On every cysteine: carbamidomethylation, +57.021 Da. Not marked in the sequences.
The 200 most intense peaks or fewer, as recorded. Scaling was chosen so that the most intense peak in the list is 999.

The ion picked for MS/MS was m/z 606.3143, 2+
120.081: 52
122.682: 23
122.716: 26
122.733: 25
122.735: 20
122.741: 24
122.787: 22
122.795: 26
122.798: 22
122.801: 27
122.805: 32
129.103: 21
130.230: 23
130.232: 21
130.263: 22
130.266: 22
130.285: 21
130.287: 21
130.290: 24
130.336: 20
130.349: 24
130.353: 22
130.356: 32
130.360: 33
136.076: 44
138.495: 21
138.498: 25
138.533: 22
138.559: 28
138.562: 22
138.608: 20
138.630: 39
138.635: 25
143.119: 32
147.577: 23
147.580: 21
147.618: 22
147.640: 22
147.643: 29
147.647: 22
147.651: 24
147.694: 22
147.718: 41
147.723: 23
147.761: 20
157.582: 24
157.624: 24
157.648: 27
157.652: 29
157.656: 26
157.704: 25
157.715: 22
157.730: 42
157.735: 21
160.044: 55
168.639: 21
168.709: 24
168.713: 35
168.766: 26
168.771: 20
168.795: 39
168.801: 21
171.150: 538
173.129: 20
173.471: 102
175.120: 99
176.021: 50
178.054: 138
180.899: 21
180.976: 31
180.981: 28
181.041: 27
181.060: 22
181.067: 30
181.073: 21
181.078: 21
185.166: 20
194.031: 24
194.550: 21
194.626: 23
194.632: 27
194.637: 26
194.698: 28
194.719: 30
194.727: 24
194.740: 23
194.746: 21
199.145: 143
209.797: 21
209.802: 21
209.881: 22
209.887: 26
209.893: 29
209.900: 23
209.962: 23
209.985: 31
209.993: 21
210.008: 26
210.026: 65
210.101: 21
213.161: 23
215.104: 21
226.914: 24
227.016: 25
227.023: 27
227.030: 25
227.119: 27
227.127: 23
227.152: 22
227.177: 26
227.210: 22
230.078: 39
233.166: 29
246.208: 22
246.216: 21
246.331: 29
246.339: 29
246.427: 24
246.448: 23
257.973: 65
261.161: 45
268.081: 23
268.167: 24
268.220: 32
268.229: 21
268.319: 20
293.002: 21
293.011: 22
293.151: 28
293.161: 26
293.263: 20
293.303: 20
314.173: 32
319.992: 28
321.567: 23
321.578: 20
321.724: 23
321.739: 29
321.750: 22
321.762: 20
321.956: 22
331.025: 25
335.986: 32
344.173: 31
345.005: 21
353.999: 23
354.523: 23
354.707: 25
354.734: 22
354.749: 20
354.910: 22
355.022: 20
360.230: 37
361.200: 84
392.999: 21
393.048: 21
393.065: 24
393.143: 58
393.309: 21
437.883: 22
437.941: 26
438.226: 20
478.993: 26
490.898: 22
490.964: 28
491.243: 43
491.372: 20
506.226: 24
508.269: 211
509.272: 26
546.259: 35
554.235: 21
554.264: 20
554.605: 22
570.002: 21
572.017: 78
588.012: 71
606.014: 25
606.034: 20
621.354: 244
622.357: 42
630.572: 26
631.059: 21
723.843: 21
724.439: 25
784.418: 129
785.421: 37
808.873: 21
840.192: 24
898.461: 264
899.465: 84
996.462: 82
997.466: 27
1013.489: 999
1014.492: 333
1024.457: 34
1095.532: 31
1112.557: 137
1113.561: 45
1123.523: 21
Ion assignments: 120.081 [imm(F)] | 136.076 [imm(Y)] | 171.150 [a2] | 175.120 [y1] | 199.145 [b2] | 215.104 [int(VD)] | 230.078 [int(DN)] | 233.166 [int(LF-CO)] | 261.161 [int(LF)] | 314.173 [b3] | 344.173 [y2-NH3] | 361.200 [y2] | 393.143 [int(DNY)] | 491.243 [y3-NH3] | 506.226 [int(DNYL)] | 508.269 [y3] | 509.272 [y3 13C] | 621.354 [y4] | 622.357 [y4 13C] | 784.418 [y5] | 785.421 [y5 13C] | 898.461 [y6] | 899.465 [y6 13C] | 996.462 [y7-NH3] | 997.466 [y7-NH3 13C] | 1013.489 [y7] | 1014.492 [y7 13C] | 1095.532 [y8-NH3] | 1112.557 [y8] | 1113.561 [y8 13C]
Peptide call: VVDNYLFWR (prob. 99%)
PTMs: none | Elemental formula: C59H82N14O14 | Calculated mass: 1210.6135 Da | Intensity explained: 46% | Backbone bonds with an ion: 8 of 8 | Source protein: Hypothetical (Monoheme) protein (KsCSTR_07900, Q1PZE7) | Location: 195-203 | Organism: Kuenenia stuttgartiensis | Observed mass: 1210.614 Da

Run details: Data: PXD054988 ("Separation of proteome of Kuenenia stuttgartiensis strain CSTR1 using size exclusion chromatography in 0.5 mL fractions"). Source organism: Candidatus Kuenenia stuttgartensis. Sample details: run type: fraction series; strain: CSTR1; material: cell extract; extract: size exclusion fraction F4 (0.5 mL); fraction: F4. Protease for the digest: trypsin. Recorded with HCD fragmentation (instrument: Orbitrap Fusion).